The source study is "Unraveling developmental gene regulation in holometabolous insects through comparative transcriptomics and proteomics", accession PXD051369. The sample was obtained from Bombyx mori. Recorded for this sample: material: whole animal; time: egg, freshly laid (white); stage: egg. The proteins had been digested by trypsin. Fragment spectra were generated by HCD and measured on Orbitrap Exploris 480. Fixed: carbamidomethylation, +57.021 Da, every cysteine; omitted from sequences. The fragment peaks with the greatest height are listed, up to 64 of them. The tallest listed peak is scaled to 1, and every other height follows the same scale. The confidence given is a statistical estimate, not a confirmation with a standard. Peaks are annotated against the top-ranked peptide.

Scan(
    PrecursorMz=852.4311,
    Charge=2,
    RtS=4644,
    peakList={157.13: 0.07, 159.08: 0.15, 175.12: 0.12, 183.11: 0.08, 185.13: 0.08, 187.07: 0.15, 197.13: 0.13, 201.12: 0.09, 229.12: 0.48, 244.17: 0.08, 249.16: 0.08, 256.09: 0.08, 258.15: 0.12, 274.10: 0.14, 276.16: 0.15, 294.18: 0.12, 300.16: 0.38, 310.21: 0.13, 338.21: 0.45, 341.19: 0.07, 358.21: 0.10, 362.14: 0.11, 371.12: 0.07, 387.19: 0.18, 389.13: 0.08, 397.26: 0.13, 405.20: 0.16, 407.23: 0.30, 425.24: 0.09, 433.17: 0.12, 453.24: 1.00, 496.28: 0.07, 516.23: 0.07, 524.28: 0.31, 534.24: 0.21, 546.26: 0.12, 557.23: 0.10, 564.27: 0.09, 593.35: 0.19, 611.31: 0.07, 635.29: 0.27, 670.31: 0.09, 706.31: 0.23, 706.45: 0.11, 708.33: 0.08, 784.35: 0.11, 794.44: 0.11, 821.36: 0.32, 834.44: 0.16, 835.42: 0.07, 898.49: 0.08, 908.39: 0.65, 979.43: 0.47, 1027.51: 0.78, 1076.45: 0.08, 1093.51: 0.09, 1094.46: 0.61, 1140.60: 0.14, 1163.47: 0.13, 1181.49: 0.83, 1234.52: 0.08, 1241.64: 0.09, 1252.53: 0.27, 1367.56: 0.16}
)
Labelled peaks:
- 244.17: y2
- 358.21: y3
- 1027.51: y9
- 1140.60: y10
- 1241.64: y11
- 185.13: b2
- 300.16: b3
- 564.27: b5
- 341.19: y3-NH3
- 546.26: b5-H2O
- 157.13: a2
Best hit: IADYTLPNSEEINPK - 99%
Mods: none | Chemical formula: C75H118N18O27 | Calculated mass: 1702.8414 Da | Precursor error: +3.7 ppm | Intensity explained: 16% | Measured neutral mass: 1702.848 Da